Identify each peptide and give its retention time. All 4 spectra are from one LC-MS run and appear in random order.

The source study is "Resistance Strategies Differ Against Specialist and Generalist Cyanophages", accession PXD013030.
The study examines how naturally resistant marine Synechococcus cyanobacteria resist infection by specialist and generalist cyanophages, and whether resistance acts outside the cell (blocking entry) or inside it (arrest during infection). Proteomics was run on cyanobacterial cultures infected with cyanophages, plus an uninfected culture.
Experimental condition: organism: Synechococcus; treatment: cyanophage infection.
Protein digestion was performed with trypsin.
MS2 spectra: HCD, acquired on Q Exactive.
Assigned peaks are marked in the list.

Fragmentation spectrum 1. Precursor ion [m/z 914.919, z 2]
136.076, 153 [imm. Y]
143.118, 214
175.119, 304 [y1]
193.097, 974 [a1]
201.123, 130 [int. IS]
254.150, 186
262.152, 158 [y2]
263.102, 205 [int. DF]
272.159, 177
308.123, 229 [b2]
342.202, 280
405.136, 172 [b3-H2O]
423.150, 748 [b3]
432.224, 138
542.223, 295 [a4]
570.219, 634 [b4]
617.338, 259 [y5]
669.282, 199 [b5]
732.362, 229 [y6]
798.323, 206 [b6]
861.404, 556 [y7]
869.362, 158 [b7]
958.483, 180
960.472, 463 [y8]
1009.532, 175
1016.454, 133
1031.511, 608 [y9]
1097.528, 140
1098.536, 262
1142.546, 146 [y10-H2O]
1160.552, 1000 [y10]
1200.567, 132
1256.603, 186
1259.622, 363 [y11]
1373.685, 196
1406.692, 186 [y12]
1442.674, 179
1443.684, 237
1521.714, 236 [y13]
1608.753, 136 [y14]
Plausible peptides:
- (cam)-YSDFVEAVEDNQISR - highly likely
Elution time: 163.6 minutes

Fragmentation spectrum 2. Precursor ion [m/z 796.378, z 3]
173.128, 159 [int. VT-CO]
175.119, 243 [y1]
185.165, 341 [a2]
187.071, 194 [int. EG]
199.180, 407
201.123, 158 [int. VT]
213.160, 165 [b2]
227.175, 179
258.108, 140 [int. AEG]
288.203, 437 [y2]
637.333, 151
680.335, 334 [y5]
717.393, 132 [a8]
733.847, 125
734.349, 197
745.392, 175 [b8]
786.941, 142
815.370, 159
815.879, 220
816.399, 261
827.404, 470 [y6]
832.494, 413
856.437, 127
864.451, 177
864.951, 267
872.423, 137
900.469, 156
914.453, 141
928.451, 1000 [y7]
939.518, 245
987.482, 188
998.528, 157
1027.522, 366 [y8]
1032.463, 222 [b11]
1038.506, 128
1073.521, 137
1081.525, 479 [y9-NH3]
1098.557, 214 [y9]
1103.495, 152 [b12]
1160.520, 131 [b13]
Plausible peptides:
- VLGAAEGFDGDAGEAVTFNYDLR - almost certain
Elution time: 189.7 minutes

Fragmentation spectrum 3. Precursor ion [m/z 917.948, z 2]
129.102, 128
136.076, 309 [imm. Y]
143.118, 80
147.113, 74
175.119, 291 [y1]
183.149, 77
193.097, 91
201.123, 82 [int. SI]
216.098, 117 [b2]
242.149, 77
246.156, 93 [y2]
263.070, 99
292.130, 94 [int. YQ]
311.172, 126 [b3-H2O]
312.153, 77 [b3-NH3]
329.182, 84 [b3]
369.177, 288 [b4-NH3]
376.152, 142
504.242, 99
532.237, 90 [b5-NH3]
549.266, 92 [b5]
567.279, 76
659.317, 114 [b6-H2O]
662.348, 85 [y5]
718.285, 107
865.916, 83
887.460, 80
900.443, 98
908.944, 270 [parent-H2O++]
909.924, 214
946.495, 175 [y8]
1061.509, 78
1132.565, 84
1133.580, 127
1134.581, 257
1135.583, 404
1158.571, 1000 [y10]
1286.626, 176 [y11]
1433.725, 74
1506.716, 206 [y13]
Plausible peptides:
- QSIGYQPDGNLWMVAR - almost certain
Elution time: 171.6 minutes

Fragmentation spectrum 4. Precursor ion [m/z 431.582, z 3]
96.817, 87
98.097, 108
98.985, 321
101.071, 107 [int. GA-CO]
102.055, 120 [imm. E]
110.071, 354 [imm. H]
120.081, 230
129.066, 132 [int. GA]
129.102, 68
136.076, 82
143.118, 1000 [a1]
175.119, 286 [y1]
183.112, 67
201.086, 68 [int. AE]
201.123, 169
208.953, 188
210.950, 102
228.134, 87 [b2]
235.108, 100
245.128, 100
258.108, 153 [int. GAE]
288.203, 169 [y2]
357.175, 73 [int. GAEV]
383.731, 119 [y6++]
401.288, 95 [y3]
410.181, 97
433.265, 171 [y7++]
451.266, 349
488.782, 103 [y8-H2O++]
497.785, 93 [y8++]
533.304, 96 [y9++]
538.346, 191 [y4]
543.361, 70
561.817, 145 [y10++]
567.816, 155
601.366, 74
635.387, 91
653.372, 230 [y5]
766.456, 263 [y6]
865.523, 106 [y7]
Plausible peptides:
- (cam)-LGAEVIDHLLR - highly likely
Elution time: 160.1 minutes